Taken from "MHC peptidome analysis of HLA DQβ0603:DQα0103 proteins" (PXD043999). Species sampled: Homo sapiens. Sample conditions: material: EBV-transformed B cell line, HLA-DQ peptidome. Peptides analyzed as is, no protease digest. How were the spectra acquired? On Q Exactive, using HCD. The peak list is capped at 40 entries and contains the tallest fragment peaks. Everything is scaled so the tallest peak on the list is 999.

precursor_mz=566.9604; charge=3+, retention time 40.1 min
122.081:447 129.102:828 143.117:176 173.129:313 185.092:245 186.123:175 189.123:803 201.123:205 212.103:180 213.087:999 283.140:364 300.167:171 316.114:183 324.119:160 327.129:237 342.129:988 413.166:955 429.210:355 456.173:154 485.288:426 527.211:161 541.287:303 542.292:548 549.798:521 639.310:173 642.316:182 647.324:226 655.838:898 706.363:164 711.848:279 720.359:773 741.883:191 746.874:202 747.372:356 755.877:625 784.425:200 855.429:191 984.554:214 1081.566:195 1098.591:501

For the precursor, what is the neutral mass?
1697.859 Da, the result of (m/z minus 1.00728) times 3.

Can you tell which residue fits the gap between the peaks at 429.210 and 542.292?
Delta = 113.082; match: leucine or isoleucine (L/I) (residue mass 113.084).

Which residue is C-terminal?
Alanine, A.

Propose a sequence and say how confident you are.
NGKELNKSINPDEAVA - very high

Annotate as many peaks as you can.
189.123 y2, 300.167 b3, 429.210 b4, 542.292 b5, 784.425 b7, 984.554 b9, 1098.591 b10, 549.798 b10++, 655.838 b12++, 720.359 b13++, 755.877 b14++, 283.140 b3-NH3, 639.310 b6-NH3, 1081.566 b10-NH3, 541.287 b10-NH3++, 647.324 b12-NH3++, 711.848 b13-NH3++, 746.874 b14-H2O++, 747.372 b14-NH3++, 173.129 int(SI-CO), 185.092 int(PD-CO), 186.123 int(GK), 201.123 int(SI), 212.103 int(NP), 213.087 int(PD), 316.114 int(DEA), 324.119 int(PDE-H2O), 327.129 int(NPD), 342.129 int(PDE), 413.166 int(PDEA), 456.173 int(NPDE)

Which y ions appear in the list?
y2.

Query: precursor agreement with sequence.
Calculated m/z 566.9601 implies an error of +0.6 ppm.

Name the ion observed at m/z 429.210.
m/z 429.210 is assigned as b4, that is, the first 4 residues (NGKE), charge 1+.